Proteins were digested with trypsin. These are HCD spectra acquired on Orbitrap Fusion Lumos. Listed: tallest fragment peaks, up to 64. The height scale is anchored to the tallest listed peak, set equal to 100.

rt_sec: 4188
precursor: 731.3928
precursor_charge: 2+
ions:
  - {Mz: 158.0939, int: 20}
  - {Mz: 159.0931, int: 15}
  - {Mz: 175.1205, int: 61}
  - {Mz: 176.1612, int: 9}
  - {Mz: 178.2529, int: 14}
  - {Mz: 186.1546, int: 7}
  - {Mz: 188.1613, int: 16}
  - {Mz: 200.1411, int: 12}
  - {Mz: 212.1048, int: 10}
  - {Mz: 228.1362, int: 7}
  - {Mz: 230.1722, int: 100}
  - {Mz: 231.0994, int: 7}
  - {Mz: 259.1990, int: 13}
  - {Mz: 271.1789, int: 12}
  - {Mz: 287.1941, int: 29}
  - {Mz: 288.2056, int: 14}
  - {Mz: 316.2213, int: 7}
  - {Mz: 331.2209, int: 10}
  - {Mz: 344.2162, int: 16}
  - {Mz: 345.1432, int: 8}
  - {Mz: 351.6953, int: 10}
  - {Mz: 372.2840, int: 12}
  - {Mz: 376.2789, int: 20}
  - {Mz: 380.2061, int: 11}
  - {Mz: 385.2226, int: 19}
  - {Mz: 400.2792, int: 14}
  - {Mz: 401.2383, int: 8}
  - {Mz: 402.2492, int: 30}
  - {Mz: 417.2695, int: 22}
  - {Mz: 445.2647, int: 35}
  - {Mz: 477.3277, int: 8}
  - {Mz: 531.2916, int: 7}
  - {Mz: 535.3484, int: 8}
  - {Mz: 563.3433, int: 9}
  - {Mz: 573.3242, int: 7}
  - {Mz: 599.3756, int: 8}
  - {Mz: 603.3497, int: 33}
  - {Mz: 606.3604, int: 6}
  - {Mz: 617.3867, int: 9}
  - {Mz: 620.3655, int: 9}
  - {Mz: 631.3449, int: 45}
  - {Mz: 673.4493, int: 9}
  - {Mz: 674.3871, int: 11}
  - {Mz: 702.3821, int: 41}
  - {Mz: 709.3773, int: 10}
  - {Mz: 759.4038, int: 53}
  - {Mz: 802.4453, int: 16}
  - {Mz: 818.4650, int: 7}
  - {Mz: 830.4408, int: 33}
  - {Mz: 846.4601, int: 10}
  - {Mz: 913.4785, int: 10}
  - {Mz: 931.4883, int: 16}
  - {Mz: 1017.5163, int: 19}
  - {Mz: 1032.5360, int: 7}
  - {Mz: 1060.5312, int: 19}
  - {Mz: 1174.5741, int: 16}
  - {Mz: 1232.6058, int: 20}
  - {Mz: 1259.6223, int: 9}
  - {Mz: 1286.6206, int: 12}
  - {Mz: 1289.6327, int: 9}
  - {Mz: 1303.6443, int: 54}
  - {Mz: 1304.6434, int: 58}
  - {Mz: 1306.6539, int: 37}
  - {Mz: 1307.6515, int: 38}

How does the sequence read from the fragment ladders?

With a charge of 2+, the precursor at m/z 731.3928 amounts to 1460.771 Da as a neutral molecule.

y series, C-terminal residue first, counted from water plus a proton (19.018):
y1 175.1205: +156.1027 = R
y2 288.2056: +113.0851 = L/I
y3 402.2492: +114.0436 = N
y4 531.2916: +129.0424 = E
y(n) 1017.5163: +486.2247 = a gap, left open
The gap from the last y ion to the whole peptide (MH+) is 444.26, which corresponds to perhaps N + T, or Q + S, after taking off the terminal +229.16 (order unknown)

Reading from the N-terminal end, the b series starts at a proton (1.007):
b1 287.1941: +286.1868 = G with the terminal +229.16
b2 344.2162: +57.0221 = G
b3 445.2647: +101.0485 = T
b4 631.3449: +186.0802 = W
b5 702.3821: +71.0372 = A
b6 759.4038: +57.0217 = G
b7 830.4408: +71.0370 = A
b8 931.4883: +101.0475 = T
b9 1060.5312: +129.0429 = E
b10 1174.5741: +114.0429 = N
The last b ion falls 269.19 short of MH+ minus water, which corresponds to perhaps L/I + R (order unknown)

The matched peptide is (+229.16)-GGTWAGATENLR, calculated mass 1460.757 Da. Telling L from I takes more than these masses.

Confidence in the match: 99%
Marked peaks: 158.09 is y1-NH3, 159.09 is W immonium, 175.12 is y1, 200.14 is internal NL-CO, 228.14 is internal NL, 230.17 is whole tag, 231.10 is internal TE, 259.20 is a1, 271.18 is y2-NH3, 287.19 is b1, 288.21 is y2, 316.22 is a2, 344.22 is b2, 345.14 is internal TEN, 385.22 is y3-NH3, 402.25 is y3, 417.27 is a3, 445.26 is b3, 531.29 is y4, 603.35 is a4, 631.34 is b4, 674.39 is a5, 702.38 is b5, 759.40 is b6, 802.45 is a7, 830.44 is b7, 913.48 is b8-H2O, 931.49 is b8, 1017.52 is y9, 1032.54 is a9, 1060.53 is b9, 1174.57 is b10